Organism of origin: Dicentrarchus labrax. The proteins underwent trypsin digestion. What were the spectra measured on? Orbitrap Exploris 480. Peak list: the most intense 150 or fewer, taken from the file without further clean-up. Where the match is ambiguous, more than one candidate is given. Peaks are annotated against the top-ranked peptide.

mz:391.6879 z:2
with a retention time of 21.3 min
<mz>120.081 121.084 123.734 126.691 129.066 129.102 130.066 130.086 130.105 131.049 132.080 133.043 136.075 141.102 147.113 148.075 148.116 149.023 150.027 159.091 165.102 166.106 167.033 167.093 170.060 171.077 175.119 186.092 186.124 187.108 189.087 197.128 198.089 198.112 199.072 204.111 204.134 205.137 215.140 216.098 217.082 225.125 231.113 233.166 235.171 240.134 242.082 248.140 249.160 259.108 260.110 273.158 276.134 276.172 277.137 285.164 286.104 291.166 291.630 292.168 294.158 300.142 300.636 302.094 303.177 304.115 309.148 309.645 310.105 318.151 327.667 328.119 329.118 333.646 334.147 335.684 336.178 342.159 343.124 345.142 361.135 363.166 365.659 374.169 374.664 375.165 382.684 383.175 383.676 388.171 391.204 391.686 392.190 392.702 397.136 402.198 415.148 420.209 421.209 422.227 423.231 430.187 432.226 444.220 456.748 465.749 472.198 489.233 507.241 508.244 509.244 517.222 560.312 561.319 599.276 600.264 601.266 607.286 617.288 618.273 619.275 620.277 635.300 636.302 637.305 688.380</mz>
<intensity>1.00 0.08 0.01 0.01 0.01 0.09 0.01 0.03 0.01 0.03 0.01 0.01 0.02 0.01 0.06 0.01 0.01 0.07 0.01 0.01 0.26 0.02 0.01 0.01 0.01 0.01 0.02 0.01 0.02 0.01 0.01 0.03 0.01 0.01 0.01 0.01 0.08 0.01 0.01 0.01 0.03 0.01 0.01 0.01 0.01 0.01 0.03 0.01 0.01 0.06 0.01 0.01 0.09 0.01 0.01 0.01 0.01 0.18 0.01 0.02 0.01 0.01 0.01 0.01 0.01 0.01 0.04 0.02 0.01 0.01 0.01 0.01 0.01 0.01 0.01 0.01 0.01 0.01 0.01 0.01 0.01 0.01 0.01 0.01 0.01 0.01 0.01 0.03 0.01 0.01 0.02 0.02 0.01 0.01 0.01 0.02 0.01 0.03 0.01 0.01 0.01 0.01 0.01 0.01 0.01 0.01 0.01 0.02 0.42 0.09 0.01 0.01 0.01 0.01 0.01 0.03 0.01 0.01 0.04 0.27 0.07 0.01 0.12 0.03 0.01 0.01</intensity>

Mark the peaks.
147.113 = y1; 204.134 = y2; 291.166 = y3; 420.209 = y4; 507.241 = y5; 635.300 = y6; 318.151 = y6 2+; 276.134 = b2; 363.166 = b3; 129.102 = y1-H2O; 130.086 = y1-NH3; 186.124 = y2-H2O; 187.108 = y2-NH3; 273.158 = y3-H2O; 402.198 = y4-H2O; 489.233 = y5-H2O; 617.288 = y6-H2O; 618.273 = y6-NH3; 309.148 = y6-H2O 2+; 259.108 = b2-NH3; 248.140 = a2; 382.684 = p-H2O 2+; 383.175 = p-NH3 2+; 391.686 = p 2+; 189.087 = internal SE-CO; 198.089 = internal QS-H2O; 199.072 = internal SE-H2O; 216.098 = internal QS; 217.082 = internal SE; 286.104 = internal SES-H2O; 304.115 = internal SES; 345.142 = internal QSE; 361.135 = internal SESG; 120.081 = imm. F; 121.084 = imm. F isotope; 130.105 = y1-H2O isotope; 148.116 = y1 isotope; 205.137 = y2 isotope; 260.110 = b2-NH3 isotope; 277.137 = b2 isotope; 292.168 = y3 isotope; 383.676 = p-NH3 2+ isotope; 392.190 = p 2+ isotope; 421.209 = y4 isotope; 508.244 = y5 isotope; 509.244 = y5 2nd isotope; 619.275 = y6-NH3 isotope; 620.277 = y6-NH3 2nd isotope; 636.302 = y6 isotope; 637.305 = y6 2nd isotope

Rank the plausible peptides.
FQSESGK
Match confidence: secure

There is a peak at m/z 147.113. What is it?
m/z: 147.113 | Ion: y1 | Description: the last residue (K), charge 1+